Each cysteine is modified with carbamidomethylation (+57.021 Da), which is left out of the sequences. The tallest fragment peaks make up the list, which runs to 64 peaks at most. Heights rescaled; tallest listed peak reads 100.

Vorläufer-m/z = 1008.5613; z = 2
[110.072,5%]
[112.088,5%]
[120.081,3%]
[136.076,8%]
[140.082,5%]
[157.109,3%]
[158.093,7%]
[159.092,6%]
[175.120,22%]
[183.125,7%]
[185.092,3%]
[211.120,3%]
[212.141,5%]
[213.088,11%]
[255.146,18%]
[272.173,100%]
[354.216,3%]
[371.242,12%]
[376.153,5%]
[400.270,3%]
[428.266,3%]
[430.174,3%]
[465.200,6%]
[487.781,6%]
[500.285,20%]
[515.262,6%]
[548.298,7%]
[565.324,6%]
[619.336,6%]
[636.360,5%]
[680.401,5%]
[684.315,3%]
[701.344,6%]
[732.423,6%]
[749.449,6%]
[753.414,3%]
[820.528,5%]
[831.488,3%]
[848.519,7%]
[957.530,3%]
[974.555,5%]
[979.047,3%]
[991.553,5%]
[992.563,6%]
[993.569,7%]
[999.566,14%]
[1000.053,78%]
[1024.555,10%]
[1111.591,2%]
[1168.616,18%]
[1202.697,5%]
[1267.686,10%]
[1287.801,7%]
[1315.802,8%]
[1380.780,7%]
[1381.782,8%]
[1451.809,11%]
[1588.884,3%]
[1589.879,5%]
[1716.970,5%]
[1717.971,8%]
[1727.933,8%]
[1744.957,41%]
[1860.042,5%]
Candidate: RASLHALVGSPIIWGGEPR - secure
Precursor mass error: +0.8 ppm
Bonds covered: 13 of 18
Precursor neutral mass: 2015.108 Da
Stretches of unproven order: A2-L4, P11-I12, G15-E17
Fragment ions:
mz,ion
110.072,immonium H
112.088,immonium R-NH3
157.109,y1-H2O
158.093,y1-NH3
159.092,immonium W
175.120,y1
185.092,internal-SP
211.120,b2-NH3
255.146,y2-NH3
272.173,y2
400.270,a4
428.266,b4
430.174,internal-WGGE
487.781,b10-H2O(2+)
515.262,y5
548.298,b5-NH3
565.324,b5
619.336,b6-NH3
636.360,b6
684.315,y6-NH3
701.344,y6
732.423,b7-NH3
749.449,b7
831.488,b8-NH3
848.519,b8
974.555,b10-H2O
992.563,b10
993.569,b10 M+1
999.566,parent-H2O(2+)
1000.053,parent-NH3(2+)
1024.555,y9
1111.591,y10
1168.616,y11
1202.697,b12
1267.686,y12
1287.801,a13
1315.802,b13
1380.780,y13
1381.782,y13 M+1
1451.809,y14
1588.884,y15
1589.879,y15 M+1
1716.970,a17
1717.971,a17 M+1
1727.933,b17-NH3
1744.957,b17
1860.042,y18

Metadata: Taxon: Homo sapiens. Fragmentation mode: HCD.